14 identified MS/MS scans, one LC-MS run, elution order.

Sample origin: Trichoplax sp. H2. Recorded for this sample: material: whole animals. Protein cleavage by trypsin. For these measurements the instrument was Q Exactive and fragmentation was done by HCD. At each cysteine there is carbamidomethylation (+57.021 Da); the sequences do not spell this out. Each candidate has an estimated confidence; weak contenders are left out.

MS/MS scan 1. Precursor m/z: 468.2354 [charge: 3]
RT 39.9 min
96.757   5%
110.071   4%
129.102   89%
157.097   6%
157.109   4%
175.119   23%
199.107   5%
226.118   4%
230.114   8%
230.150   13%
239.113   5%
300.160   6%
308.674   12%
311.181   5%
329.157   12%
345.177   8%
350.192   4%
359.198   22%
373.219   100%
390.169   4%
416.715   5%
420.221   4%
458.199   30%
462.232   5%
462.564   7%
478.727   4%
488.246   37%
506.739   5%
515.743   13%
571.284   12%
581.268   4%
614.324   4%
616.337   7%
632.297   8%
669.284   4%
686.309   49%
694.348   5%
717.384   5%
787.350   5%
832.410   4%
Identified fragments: 175.119 (y1 +R), 373.219 (y3 +PT), 488.246 (y4 +D), 616.337 (y5 +K), 308.674 (y5++), 717.384 (y6 +T), 359.198 (y6++), 832.410 (y7 +D), 416.715 (y7++), 329.157 (b3 +RGD), 458.199 (b4 +E), 571.284 (b5 +I), 686.309 (b6 +D), 787.350 (b7 +T), 515.743 (b9++ +KD), 157.109 (y1-H2O), 300.160 (y5-NH3++), 350.192 (y6-H2O++), 669.284 (b6-NH3), 506.739 (b9-H2O++), 462.232 (precursor-H2O+++), 462.564 (precursor-NH3+++), 199.107 (int(PT)), 230.150 (int(TK)), 345.177 (int(DTK))
Sequence: RGDEIDTKDPTR
Conf.: 99%
Modified residues: none; Monoisotopic mass: 1401.6848 Da; Precursor error: -0.3 ppm; Matched intensity: 71%

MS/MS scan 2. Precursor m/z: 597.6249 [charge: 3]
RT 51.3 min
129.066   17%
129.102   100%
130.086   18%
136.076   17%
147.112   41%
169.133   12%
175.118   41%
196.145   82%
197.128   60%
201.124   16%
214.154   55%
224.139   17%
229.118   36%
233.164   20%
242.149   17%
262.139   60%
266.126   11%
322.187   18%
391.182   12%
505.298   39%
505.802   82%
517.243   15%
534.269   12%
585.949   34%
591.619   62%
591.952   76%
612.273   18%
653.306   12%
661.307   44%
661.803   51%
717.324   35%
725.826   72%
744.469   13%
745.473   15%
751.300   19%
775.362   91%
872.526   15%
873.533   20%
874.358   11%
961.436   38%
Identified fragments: 147.112 (y1 +K), 262.139 (y2 +D), 391.182 (y3 +E), 661.307 (y10++), 725.826 (y11++ +E), 775.362 (y12++ +V), 517.243 (y12+++), 242.149 (b2 +QI), 129.102 (y1-H2O), 130.086 (y1-NH3), 224.139 (b2-H2O), 214.154 (a2), 591.619 (precursor-H2O+++), 591.952 (precursor-NH3+++), 201.124 (int(VE-CO)), 229.118 (int(VE)), 661.803 (y10++ isotope)
Sequence: QIVEVCREEEKEDK
Conf.: 90%
Modified residues: only the fixed ones; Monoisotopic mass: 1789.8516 Da; Precursor error: +0.7 ppm; Matched intensity: 55%

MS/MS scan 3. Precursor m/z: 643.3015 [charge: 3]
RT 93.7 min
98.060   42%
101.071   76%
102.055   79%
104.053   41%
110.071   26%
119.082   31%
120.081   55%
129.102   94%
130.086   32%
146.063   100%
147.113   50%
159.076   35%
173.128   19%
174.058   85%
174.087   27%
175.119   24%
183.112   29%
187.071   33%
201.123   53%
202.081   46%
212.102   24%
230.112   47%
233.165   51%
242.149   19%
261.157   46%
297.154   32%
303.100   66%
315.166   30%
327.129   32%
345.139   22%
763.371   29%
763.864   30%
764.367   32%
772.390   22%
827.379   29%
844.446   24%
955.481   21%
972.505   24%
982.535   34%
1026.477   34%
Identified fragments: 147.113 (y1 +K), 763.864 (y13++), 174.058 (b1 +(ac)-M), 303.100 (b2 +E), 827.379 (b14++), 129.102 (y1-H2O), 130.086 (y1-NH3), 146.063 (a1), 101.071 (Imm-Q), 102.055 (Imm-E), 104.053 (Imm-M), 110.071 (Imm-H), 764.367 (y13++ isotope)
Sequence: (ac)-MEVTQTNSNHNNQLQK
Conf.: 90%
Modified residues: acetylation on the N-terminus; Monoisotopic mass: 1926.8854 Da; Precursor error: -1.4 ppm; Matched intensity: 46%

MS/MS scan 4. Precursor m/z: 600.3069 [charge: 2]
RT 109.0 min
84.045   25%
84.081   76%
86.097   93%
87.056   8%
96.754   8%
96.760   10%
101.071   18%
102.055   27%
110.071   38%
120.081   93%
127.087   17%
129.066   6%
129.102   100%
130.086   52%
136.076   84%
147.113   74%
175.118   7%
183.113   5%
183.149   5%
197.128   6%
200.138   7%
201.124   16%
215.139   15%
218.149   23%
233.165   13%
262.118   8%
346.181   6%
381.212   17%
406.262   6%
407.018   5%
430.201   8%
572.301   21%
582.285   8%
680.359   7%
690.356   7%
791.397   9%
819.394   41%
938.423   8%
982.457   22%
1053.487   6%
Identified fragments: 147.113 (y1 +K), 218.149 (y2 +A), 381.212 (y3 +Y), 430.201 (b4), 690.356 (b6 +LF), 819.394 (b7 +E), 982.457 (b8 +Y), 1053.487 (b9 +A), 129.102 (y1-H2O), 130.086 (y1-NH3), 200.138 (y2-H2O), 201.124 (y2-NH3), 791.397 (a7), 84.045 (Imm-E-H2O), 84.081 (Imm-K-NH3), 86.097 (Imm-L/I), 102.055 (Imm-E), 120.081 (Imm-F), 136.076 (Imm-Y)
Sequence: GRTDLFEYAK
Conf.: 99%
Modified residues: none; Monoisotopic mass: 1198.5982 Da; Precursor error: +0.8 ppm; Matched intensity: 77%

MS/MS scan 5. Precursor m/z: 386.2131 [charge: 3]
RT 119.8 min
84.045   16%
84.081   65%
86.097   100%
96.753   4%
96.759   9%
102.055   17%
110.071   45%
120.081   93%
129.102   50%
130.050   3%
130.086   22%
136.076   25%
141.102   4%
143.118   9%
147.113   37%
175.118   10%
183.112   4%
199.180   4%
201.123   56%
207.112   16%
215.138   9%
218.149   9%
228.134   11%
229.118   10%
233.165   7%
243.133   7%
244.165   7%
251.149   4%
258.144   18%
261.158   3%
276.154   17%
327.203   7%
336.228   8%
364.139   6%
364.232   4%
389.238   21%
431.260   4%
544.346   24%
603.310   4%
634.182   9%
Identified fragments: 147.113 (y1 +K), 276.154 (y2 +E), 389.238 (y3 +L), 129.102 (y1-H2O), 130.086 (y1-NH3), 258.144 (y2-H2O), 603.310 (b5-H2O), 215.138 (int(LE-CO)), 233.165 (int(FL-CO)), 243.133 (int(LE)), 261.158 (int(FL)), 84.045 (Imm-E-H2O), 84.081 (Imm-K-NH3), 86.097 (Imm-L/I), 102.055 (Imm-E), 120.081 (Imm-F), 136.076 (Imm-Y)
Sequence: KLYESFLEK
Conf.: 90%
Modified residues: none; Monoisotopic mass: 1155.6176 Da; Precursor error: -0.1 ppm; Matched intensity: 66%

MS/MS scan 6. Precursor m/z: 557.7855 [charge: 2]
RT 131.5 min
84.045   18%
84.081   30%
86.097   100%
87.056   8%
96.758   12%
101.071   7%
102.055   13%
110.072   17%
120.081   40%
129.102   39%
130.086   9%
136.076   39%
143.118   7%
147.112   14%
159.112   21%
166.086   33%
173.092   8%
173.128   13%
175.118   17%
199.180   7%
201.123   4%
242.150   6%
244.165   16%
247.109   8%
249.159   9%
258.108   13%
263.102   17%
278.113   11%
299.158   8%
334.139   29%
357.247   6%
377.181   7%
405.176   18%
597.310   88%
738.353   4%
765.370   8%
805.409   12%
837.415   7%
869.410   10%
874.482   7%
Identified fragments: 175.118 (y1 +R), 597.310 (y6), 299.158 (y6++), 263.102 (b2 +FD), 334.139 (b3 +A), 405.176 (b4 +A), 377.181 (a4), 258.108 (int(DAA)), 86.097 (Imm-L/I), 87.056 (Imm-N), 120.081 (Imm-F)
Sequence: FDAAIPGNPGR
Conf.: 99%
Modified residues: none; Monoisotopic mass: 1113.5567 Da; Precursor error: -0.2 ppm; Matched intensity: 47%

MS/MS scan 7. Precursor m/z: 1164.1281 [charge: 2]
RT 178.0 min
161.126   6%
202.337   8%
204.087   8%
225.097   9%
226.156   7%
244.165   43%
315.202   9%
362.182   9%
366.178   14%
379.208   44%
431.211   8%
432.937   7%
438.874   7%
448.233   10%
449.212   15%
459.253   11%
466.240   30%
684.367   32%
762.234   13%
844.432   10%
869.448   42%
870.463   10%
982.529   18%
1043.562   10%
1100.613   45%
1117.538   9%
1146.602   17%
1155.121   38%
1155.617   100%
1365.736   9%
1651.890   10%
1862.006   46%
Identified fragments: 244.165 (y2 +PK), 315.202 (y3 +A), 459.253 (y5 +GS), 684.367 (y8 +GPA), 869.448 (y10 +GQ), 982.529 (y11 +I), 1365.736 (y15), 1862.006 (y20), 1043.562 (y22++ +HS), 379.208 (b3 +QLH), 466.240 (b4 +S), 226.156 (y2-H2O), 362.182 (b3-NH3), 448.233 (b4-H2O), 449.212 (b4-NH3), 844.432 (b8-NH3), 1155.121 (precursor-H2O++), 1155.617 (precursor-NH3++), 225.097 (int(HS))
Sequence: QLHSPINATGNIVIGQGPAGSAPK
Conf.: 90%
Modified residues: none; Monoisotopic mass: 2326.2393 Da; Precursor error: +1.0 ppm; Matched intensity: 75%

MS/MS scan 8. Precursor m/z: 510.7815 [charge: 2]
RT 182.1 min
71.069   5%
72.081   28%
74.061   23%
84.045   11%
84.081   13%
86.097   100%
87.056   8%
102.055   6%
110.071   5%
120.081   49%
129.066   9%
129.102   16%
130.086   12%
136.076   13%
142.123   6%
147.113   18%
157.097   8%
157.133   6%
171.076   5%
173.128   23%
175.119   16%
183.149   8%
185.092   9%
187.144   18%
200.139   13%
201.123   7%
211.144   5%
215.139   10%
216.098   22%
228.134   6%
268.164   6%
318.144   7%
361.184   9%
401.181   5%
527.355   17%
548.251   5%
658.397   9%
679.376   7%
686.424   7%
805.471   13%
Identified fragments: 147.113 (y1 +K), 527.355 (y5), 658.397 (y6 +M), 805.471 (y7 +F), 216.098 (b2 +TN), 129.102 (y1-H2O), 130.086 (y1-NH3), 74.061 (a1), 183.149 (int(PL-CO)), 211.144 (int(PL)), 268.164 (int(GPL)), 84.081 (Imm-K-NH3), 86.097 (Imm-L/I), 87.056 (Imm-N), 120.081 (Imm-F)
Sequence: TNFMGPLIK
Conf.: 99%
Modified residues: none; Monoisotopic mass: 1019.5474 Da; Precursor error: +1.0 ppm; Matched intensity: 56%

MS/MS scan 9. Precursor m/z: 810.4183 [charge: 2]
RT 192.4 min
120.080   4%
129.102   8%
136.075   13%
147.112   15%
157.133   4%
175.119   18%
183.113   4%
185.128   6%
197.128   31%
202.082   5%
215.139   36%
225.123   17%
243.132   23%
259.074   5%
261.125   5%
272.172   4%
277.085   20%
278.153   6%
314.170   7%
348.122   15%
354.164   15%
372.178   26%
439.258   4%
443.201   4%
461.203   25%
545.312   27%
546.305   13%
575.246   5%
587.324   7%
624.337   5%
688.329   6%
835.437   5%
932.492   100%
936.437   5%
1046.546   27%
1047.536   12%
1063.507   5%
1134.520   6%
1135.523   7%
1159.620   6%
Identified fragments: 175.119 (y1 +R), 587.324 (y5), 835.437 (y7 +TF), 932.492 (y8 +P), 1046.546 (y9 +N), 1159.620 (y10 +L), 185.128 (b2 +IA), 314.170 (b3 +E), 461.203 (b4 +M(ox)), 688.329 (b6 +LN), 443.201 (b4-H2O), 624.337 (b6-CH4SO), 157.133 (a2), 348.122 (int(AEM(ox))), 120.080 (Imm-F)
Sequence: IAEM(ox)LNPTFNANLR
Conf.: 90%
Modified residues: oxidation on M4; Monoisotopic mass: 1618.8137 Da; Precursor error: +5.1 ppm; Matched intensity: 43%

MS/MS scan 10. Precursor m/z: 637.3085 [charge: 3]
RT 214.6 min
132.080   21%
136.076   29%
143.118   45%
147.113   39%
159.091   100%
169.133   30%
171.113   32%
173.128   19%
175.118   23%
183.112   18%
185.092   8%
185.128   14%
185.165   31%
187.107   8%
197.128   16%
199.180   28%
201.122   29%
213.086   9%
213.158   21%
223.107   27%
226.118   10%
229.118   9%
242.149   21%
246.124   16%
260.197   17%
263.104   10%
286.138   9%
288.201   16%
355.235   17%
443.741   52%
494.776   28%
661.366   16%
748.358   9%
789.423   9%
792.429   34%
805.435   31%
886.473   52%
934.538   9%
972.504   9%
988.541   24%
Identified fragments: 147.113 (y1 +K), 260.197 (y2 +I), 661.366 (y5 +NTW), 789.423 (y6 +Q), 886.473 (y7 +P), 443.741 (y7++), 159.091 (Imm-W)
Sequence: TSQSM(ox)TVSWPQNTWIK
Conf.: 90%
Modified residues: oxidation on M5; Monoisotopic mass: 1908.9040 Da; Precursor error: -0.2 ppm; Matched intensity: 30%

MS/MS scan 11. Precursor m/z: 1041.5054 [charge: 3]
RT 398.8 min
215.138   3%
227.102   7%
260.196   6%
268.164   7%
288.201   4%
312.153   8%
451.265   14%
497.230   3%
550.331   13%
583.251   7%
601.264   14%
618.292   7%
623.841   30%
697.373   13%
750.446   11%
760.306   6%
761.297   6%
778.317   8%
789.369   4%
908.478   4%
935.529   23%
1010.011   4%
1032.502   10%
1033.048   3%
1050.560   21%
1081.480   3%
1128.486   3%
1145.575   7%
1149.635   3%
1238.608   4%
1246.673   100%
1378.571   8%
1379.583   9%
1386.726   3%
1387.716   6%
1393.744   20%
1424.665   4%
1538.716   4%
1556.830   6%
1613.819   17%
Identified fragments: 288.201 (y2 +LR), 451.265 (y3 +Y), 550.331 (y4 +V), 750.446 (y6 +SI), 935.529 (y8 +GQ), 1050.560 (y9 +D), 1149.635 (y10 +V), 1246.673 (y11 +P), 623.841 (y11++), 1393.744 (y12 +F), 697.373 (y12++), 1556.830 (y13 +Y), 1613.819 (y14 +G), 618.292 (b6), 778.317 (b7 +C), 268.164 (b3-H2O), 601.264 (b6-NH3), 760.306 (b7-H2O), 761.297 (b7-NH3), 1378.571 (b13-H2O), 215.138 (int(TI)), 227.102 (int(PE)), 312.153 (int(PVD)), 497.230 (int(PVDGQ)), 1379.583 (b13-H2O isotope)
Sequence: ATISNMCPEYGATIGYFPVDGQSIVYLR
Conf.: 90%
Modified residues: only the fixed ones; Monoisotopic mass: 3121.4889 Da; Precursor error: +1.8 ppm; Matched intensity: 84%

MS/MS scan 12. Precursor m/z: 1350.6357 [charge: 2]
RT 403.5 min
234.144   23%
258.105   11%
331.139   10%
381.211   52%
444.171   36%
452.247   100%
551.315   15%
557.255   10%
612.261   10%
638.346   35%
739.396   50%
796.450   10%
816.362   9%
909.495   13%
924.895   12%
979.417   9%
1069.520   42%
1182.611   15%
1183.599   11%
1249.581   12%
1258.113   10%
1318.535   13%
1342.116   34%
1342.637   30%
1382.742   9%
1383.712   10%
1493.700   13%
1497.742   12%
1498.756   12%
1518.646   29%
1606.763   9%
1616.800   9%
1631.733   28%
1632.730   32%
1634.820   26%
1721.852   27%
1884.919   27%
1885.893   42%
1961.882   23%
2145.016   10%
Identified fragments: 234.144 (y2 +SK), 381.211 (y3 +F), 452.247 (y4 +A), 551.315 (y5 +V), 638.346 (y6 +S), 739.396 (y7 +T), 909.495 (y9 +GI), 1069.520 (y10 +C), 1182.611 (y11 +I), 1382.742 (y13 +SI), 1497.742 (y14 +D), 1634.820 (y15 +H), 1721.852 (y16 +S), 1884.919 (y17 +Y), 444.171 (b4), 557.255 (b5 +L), 816.362 (b7 +CV), 979.417 (b8 +Y), 1318.535 (b11 +SHD), 1518.646 (b13 +SI), 1631.733 (b14 +I), 924.895 (b16++ +CG), 1961.882 (b17 +I), 1616.800 (y15-H2O), 1342.116 (precursor-NH3++), 258.105 (int(QE)), 331.139 (int(ICG)), 1498.756 (y14 isotope), 1632.730 (b14 isotope)
Sequence: ADQELCVYSHDSIICGITSVAFSK
Conf.: 99%
Modified residues: only the fixed ones; Monoisotopic mass: 2699.2571 Da; Precursor error: -0.1 ppm; Matched intensity: 81%

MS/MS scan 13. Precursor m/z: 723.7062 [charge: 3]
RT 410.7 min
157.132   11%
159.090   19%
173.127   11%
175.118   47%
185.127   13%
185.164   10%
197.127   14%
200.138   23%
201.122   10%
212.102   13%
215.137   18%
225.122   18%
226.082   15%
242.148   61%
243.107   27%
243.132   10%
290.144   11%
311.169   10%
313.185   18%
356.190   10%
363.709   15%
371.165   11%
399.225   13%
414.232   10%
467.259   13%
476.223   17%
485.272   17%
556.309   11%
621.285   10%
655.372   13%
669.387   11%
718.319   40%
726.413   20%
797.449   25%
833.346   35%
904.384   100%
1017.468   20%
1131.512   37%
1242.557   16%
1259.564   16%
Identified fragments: 175.118 (y1 +R), 290.144 (y2 +D), 476.223 (y3 +W), 718.319 (y5 +NQ), 833.346 (y6 +D), 904.384 (y7 +A), 1017.468 (y8 +I), 1131.512 (y9 +N), 1259.564 (y10 +Q), 242.148 (b2 +LQ), 313.185 (b3 +A), 655.372 (b7), 726.413 (b8 +A), 797.449 (b9 +A), 621.285 (y10-H2O++), 225.122 (b2-NH3), 157.132 (int(AL-CO)), 185.127 (int(AL)), 243.107 (int(QN)), 356.190 (int(IQN)), 159.090 (Imm-W)
Sequence: LQASALAAAIQNIADNQWDR
Conf.: 99%
Modified residues: none; Monoisotopic mass: 2168.0974 Da; Precursor error: -0.3 ppm; Matched intensity: 69%

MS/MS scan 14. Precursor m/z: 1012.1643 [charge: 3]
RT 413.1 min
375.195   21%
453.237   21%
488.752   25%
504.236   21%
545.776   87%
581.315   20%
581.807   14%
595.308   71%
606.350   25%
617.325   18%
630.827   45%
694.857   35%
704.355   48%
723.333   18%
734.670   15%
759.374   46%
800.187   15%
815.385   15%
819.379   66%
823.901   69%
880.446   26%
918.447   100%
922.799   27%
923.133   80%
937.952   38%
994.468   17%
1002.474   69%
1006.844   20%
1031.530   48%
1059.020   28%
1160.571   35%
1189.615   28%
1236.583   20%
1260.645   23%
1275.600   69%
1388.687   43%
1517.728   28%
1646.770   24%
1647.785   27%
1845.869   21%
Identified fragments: 375.195 (y3 +AER), 504.236 (y4 +E), 617.325 (y5 +I), 704.355 (y6 +S), 819.379 (y7 +D), 918.447 (y8 +V), 1031.530 (y9 +I), 1160.571 (y10 +E), 1275.600 (y11 +D), 1845.869 (y16), 606.350 (b6), 453.237 (b9++ +GQN), 488.752 (b10++ +A), 545.776 (b11++ +N), 1189.615 (b12 +V), 595.308 (b12++), 1260.645 (b13 +A), 630.827 (b13++), 1388.687 (b14 +Q), 694.857 (b14++), 1517.728 (b15 +E), 759.374 (b15++), 1646.770 (b16 +E), 823.901 (b16++), 880.446 (b17++ +L), 937.952 (b18++ +D), 1002.474 (b19++ +E), 1059.020 (b20++ +I), 815.385 (b16-NH3++), 1647.785 (b16 isotope)
Sequence: LRAGAHGQNANVAQEELDEIVDSIEAER
Conf.: 99%
Modified residues: none; Monoisotopic mass: 3033.4752 Da; Precursor error: -1.3 ppm; Matched intensity: 83%